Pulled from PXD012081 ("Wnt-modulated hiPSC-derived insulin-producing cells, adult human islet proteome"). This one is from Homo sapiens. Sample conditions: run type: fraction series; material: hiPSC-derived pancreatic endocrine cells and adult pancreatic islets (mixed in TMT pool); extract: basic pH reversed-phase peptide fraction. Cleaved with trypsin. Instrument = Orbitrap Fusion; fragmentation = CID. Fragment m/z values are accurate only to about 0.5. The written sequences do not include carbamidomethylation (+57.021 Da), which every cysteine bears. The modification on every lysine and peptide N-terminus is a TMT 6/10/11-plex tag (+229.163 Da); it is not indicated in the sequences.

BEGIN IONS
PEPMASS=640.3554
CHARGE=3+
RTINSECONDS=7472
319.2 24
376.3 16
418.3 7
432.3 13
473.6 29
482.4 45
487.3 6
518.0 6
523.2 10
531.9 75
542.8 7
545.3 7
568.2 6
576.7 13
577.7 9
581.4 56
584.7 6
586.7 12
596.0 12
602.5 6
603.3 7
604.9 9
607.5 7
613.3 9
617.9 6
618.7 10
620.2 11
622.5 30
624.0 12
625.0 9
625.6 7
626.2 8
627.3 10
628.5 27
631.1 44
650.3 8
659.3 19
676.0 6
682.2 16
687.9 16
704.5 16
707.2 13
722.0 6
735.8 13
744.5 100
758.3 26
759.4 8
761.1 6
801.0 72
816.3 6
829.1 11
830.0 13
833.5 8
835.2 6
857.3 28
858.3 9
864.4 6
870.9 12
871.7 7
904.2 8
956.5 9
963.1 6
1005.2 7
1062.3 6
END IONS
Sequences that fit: {"EQYGQQVVVNLLGSR": "99%"}
Modified residues: only the fixed ones
Calculated monoisotopic mass: 1918.0475 Da
Intensity explained: 58%
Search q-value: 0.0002
From protein: Synaptojanin-2 (SYNJ2, O15056)
Location: 293-307
Measured neutral mass: 1918.044 Da
Order taken from the database: E1-Q2, G13-R15
Fragment ions: b11²⁺ = 744.5, b7²⁺ = 531.9, b12²⁺ = 801.0, b8²⁺ = 581.4, b6²⁺ = 482.4, b9²⁺ = 631.1, y8 = 857.3, y7 = 758.3, y3 = 319.2, y6 = 659.3, b10²⁺ = 687.9, y4 = 432.3, b4 = 707.2, y8 iso1 = 858.3, y9 = 956.5, b3 = 650.3, y7 iso1 = 759.4, y5 = 545.3, y10²⁺ = 542.8, b7 = 1062.3, b2 = 487.3, b5 = 835.2